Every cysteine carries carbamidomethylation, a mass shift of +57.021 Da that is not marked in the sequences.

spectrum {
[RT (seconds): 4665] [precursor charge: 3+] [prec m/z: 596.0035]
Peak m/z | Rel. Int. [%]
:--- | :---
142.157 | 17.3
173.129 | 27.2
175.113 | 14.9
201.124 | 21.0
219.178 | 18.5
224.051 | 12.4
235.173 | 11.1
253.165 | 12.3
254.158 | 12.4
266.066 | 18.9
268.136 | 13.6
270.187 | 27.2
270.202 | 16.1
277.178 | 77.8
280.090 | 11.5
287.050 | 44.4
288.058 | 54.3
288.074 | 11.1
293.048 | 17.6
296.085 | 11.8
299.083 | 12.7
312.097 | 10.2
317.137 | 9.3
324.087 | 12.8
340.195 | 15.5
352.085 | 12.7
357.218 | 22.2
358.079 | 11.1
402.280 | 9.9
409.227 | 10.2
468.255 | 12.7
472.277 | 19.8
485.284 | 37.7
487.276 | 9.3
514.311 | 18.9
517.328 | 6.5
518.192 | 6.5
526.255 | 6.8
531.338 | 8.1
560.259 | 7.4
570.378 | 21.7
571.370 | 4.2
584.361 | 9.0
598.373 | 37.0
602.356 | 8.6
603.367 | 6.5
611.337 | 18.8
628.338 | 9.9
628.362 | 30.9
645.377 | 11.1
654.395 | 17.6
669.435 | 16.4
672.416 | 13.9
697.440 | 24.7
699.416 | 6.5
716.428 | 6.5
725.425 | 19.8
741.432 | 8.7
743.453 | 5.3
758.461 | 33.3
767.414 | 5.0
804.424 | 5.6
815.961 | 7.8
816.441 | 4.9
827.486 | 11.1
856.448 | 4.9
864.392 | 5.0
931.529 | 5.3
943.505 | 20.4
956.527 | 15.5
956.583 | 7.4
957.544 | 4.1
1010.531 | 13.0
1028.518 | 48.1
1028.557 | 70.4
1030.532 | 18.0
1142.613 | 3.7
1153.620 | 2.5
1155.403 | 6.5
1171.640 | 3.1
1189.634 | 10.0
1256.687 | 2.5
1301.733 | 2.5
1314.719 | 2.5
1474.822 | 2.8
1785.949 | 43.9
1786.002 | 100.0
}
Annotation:
y4+ 531.338
y5+ 645.377
y6+ 758.461
y11+ 1301.733
b2+ 201.124
b3+ 357.218
b4+ 485.284
b5+ 598.373
b6+ 697.440
b9+ 1028.518
b11++ 628.338
y4-NH3+ 514.311
y5-NH3+ 628.362
y6-NH3+ 741.432
y7-NH3+ 856.448
y8-NH3+ 943.505
b3-NH3+ 340.195
b4-NH3+ 468.255
b9-H2O+ 1010.531
a2+ 173.129
a5+ 570.378
precursor+ 1786.002
Ranking: {"SLRQLVESDINSLRR": "99%"}
Calculated mass: 1784.9857 Da | Precursor mass error: +1.7 ppm | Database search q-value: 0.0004 | Measured neutral mass: 1784.989 Da | Residues the ladder does not order: S1-L2, E7-D9, S12-R15

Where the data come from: Proteolysis: trypsin.